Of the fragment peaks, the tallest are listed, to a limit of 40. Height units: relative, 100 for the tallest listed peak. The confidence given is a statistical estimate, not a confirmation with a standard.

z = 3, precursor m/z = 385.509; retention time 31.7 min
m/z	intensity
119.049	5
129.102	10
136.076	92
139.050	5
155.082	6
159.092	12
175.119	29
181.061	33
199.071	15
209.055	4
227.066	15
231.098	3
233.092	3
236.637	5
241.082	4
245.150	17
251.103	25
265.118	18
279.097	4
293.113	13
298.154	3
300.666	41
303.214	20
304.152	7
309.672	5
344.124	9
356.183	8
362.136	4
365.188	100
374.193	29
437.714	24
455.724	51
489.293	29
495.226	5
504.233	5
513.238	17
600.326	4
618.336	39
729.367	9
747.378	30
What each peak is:
175.119: y1 +R
303.214: y2 +K
489.293: y3 +W
245.150: y3^2
618.336: y4 +E
309.672: y4^2
747.378: y5 +E
374.193: y5^2
455.724: y6^2 +Y
304.152: y6^3
513.238: y7^2 +D
236.637: y3-NH3^2
600.326: y4-H2O
300.666: y4-H2O^2
729.367: y5-H2O
365.188: y5-H2O^2
504.233: y7-H2O^2
227.066: b2-H2O
251.103: int DY-CO
265.118: int YE-CO
279.097: int DY
293.113: int YE
136.076: Imm-Y
159.092: Imm-W
Suggested sequence: Q(deam)DYEEWKR (secure)
Mods: deamidation on Q1
Calculated mass: 1153.5040 Da
Explained intensity: 81%
Protein match: Origin recognition complex subunit 6 (ORC6, Q9Y5N6)
Order not shown by the fragments: none

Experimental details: Sample: Homo sapiens. Fragmentation technique: HCD.